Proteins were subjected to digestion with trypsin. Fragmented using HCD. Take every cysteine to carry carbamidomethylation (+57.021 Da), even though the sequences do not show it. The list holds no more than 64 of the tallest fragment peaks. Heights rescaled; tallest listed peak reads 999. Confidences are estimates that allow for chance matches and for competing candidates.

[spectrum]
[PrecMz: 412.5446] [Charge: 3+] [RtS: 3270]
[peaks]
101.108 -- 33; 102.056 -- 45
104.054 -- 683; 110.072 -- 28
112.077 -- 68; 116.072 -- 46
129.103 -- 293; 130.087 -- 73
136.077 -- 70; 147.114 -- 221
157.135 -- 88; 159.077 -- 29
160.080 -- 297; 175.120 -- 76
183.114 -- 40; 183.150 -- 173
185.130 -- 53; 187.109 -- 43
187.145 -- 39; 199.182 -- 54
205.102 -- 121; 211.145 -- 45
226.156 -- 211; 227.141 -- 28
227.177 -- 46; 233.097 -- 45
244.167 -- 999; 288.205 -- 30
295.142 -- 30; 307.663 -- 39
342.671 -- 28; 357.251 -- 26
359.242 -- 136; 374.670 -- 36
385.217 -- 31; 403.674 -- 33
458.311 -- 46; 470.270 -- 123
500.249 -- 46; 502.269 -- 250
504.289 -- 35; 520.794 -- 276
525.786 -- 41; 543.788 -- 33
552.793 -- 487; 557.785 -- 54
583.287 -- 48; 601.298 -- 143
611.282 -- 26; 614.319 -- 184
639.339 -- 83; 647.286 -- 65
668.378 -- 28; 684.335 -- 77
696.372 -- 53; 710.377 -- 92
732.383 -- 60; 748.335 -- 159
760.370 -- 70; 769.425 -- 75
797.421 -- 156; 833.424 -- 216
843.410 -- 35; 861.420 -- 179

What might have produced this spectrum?
1. MTLRDDM[Oxidation]IPK 0.99

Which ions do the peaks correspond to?
244.167	y2
104.054	imm(M)
552.793	y9++
129.103	y1-H2O
520.794	y9-CH4SO++
502.269	y8++
147.114	y1
226.156	y2-H2O
183.150	internal IP-CO
470.270	y8-CH4SO++
205.102	a2
130.087	y1-NH3
500.249	internal LRDD
211.145	internal IP
233.097	b2
504.289	y4
543.788	y9-H2O++
101.108	imm(K)
227.141	y2-NH3
357.251	y3

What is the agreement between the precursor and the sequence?
Theory gives m/z 412.5423; the error is then +5.6 ppm.